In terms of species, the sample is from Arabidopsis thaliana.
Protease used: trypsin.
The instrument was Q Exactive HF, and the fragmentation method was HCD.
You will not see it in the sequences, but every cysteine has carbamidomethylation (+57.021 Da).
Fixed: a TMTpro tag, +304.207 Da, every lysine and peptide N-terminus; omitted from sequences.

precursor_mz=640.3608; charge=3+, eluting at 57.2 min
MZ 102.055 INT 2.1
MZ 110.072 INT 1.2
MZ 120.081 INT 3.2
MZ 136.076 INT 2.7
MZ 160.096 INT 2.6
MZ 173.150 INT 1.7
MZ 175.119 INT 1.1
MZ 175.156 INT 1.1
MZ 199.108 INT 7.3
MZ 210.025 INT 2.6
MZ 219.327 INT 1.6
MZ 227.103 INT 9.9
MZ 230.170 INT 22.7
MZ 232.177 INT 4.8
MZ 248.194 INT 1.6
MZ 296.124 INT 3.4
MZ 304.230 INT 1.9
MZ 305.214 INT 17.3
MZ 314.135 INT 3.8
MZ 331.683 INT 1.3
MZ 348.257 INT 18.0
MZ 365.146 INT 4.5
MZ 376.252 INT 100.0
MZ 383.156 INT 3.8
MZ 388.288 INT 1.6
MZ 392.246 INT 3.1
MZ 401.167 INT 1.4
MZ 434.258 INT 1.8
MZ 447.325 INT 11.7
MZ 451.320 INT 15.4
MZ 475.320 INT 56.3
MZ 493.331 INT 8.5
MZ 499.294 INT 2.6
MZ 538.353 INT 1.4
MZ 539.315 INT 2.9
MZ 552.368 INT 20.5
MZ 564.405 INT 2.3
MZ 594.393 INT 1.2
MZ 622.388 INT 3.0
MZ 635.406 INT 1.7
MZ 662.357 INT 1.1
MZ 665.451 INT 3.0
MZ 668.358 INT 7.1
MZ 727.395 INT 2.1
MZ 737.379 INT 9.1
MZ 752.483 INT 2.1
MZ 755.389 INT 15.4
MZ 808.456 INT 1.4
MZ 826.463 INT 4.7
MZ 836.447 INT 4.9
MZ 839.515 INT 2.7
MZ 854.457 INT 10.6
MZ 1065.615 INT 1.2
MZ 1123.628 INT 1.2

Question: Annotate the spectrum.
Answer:
451.320 y1 +K
552.368 y2 +T
665.451 y3 +I
752.483 y4 +S
839.515 y5 +S
1065.615 y7 +PE
392.246 b1 +S
539.315 b2 +F
668.358 b3 +E
755.389 b4 +S
854.457 b5 +V
737.379 b4-H2O
836.447 b5-H2O
727.395 a4
826.463 a5
296.124 int PES-H2O
314.135 int PES
401.167 int PESS
102.055 immonium E
120.081 immonium F
305.214 cleaved tag

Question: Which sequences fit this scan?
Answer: SFESVPESSITK
Confidence: firm, 99%
Alternative assignments: none